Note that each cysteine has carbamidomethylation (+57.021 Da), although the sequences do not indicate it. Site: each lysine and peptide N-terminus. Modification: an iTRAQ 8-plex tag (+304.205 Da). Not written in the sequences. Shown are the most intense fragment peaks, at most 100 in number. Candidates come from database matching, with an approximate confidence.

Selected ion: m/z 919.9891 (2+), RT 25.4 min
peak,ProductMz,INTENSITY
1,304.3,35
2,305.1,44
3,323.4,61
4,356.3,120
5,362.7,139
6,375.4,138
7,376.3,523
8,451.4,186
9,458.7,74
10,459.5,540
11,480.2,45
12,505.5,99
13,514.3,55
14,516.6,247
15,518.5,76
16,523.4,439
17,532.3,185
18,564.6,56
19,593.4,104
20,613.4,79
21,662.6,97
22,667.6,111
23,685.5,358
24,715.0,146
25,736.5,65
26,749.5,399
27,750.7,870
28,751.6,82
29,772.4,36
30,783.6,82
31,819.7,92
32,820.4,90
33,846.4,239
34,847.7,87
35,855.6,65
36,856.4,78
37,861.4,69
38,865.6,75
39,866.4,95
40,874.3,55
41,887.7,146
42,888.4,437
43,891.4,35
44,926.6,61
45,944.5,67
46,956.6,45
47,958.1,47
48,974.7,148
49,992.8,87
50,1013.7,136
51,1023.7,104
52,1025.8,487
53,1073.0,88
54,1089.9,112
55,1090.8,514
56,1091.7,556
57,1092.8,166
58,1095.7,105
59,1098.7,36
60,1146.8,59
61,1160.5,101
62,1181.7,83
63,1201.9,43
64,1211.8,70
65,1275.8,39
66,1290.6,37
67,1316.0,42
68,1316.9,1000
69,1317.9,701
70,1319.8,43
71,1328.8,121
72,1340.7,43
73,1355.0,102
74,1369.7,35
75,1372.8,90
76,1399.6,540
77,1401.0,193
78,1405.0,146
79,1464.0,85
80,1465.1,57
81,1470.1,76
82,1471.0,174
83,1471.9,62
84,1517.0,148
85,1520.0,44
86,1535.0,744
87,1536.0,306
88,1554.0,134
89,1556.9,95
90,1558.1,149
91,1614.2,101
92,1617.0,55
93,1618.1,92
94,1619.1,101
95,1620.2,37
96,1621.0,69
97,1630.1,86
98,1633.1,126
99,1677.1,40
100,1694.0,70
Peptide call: AM[+15.9949]PEPQDGELK
P(correct): 0.99
Modifications: oxidation on M2; Precursor mass error: -3.7 ppm; Share of listed intensity explained: 35%; Backbone bonds with an ion: 8 of 10; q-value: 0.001; Measured neutral mass: 1837.964 Da
Assigned peaks:
ion	m/z
y1	451.4
y2	564.6
y4	750.7
y5	865.6
y7	1090.8
y9	1316.9
y10	1464.0
b1	376.3
b2	523.4
b4	749.5
b5	846.4
b6	974.7
b9	1275.8
y8-H2O	1201.9
b2-H2O	505.5
b6-H2O	956.6
y4 M+1	751.6
y9 M+1	1317.9
y10 M+1	1465.1

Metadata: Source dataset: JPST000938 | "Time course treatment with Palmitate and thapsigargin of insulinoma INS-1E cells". Organism(s): Rattus rattus. Conditions of this sample: material: INS-1E insulinoma cells; strain: INS-1E. The enzyme used for digestion was trypsin. The peptide ions were fragmented by CID; the mass spectrometer was LTQ Orbitrap Velos. Expect fragment mass errors of up to 0.5 m/z.